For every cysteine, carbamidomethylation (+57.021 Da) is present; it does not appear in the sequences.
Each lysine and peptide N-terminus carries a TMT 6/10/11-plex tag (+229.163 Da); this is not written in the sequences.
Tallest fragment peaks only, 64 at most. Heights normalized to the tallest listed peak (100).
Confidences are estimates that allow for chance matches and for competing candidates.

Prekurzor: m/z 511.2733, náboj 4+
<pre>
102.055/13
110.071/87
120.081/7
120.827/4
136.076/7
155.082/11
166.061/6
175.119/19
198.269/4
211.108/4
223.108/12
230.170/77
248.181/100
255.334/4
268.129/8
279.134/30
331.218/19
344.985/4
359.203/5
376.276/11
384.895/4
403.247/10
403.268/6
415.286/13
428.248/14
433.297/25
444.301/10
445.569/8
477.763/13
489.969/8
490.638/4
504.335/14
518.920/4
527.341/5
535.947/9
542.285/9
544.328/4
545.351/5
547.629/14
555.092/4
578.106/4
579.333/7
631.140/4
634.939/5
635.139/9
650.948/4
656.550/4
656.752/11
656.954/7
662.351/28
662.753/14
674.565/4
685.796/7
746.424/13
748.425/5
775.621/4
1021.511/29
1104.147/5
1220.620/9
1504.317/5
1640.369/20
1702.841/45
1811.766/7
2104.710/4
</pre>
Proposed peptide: TLTSGGHAEHEGKPY [99%]
Modified residues: only the fixed ones
Formula: C84[13C]8H142N22[15N]2O28
Matched intensity: 35%
Bond coverage: 8 of 14
Organism: Homo sapiens
Precursor neutral mass: 2041.064 Da
Termini: one end was not made by the enzyme
Fragment matches:
102.055 imm. E
110.071 imm. H
136.076 imm. Y
230.170 tag ion
279.134 y2
331.218 b1
444.301 b2
477.763 b8^2
527.341 b3-H2O
542.285 b9^2
544.328 internal-EGK
545.351 b3
746.424 b6
1220.620 b10

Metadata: The biological material was derived from Homo sapiens. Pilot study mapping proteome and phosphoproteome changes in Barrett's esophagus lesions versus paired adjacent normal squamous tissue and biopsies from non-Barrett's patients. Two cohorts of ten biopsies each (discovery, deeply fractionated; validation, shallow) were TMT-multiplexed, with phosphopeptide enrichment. Experimental condition: material: esophageal biopsy; multiplexed: Barrett's esophagus, paired adjacent normal and non-Barrett's control biopsies. Proteolysis was carried out with trypsin. For these measurements the instrument was Q Exactive HF-X. Multiply charged fragments may be listed at their singly charged m/z, since the data were charge-deconvoluted.